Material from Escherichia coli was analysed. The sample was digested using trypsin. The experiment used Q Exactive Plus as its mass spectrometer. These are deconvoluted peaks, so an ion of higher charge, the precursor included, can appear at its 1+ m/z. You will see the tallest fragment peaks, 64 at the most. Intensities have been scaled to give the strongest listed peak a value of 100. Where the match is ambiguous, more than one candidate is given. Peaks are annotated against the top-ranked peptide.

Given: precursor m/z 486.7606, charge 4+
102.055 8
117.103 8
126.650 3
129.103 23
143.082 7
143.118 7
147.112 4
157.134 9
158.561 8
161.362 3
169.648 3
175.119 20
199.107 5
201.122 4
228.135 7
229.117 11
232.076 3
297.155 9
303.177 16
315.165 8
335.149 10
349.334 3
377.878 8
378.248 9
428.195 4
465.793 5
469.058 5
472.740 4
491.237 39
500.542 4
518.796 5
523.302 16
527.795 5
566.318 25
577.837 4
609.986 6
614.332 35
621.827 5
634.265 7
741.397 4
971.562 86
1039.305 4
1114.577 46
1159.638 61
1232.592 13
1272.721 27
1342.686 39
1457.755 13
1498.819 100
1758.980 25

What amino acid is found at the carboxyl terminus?
Arginine, written R.

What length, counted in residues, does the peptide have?
A total of 17 residues.

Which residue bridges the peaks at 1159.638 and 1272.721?
The gap comes to 113.083. The residue that fits is leucine or isoleucine (L/I), residue mass 113.084.

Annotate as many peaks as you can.
y1 +R (175.12); y8^2 (465.79); y9^2 +D (523.30); y10 +N (1159.64); y11 +I (1272.72); y13 +PE (1498.82); b2 +VQ (228.14); b3 +S (315.17); y13-NH3^2 (741.40); b3-H2O (297.16); b4-H2O (428.20); immonium E (102.06)

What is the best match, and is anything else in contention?
- VQSMPEINDADKTVKLR (high, 99%)

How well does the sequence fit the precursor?
A theoretical m/z of 486.7609 puts the error at -0.7 ppm.

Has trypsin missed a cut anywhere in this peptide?
The missed-cleavage count is 2, with no cut after K12 and K15.

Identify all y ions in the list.
y1, y8, y9, y10, y11 and y13.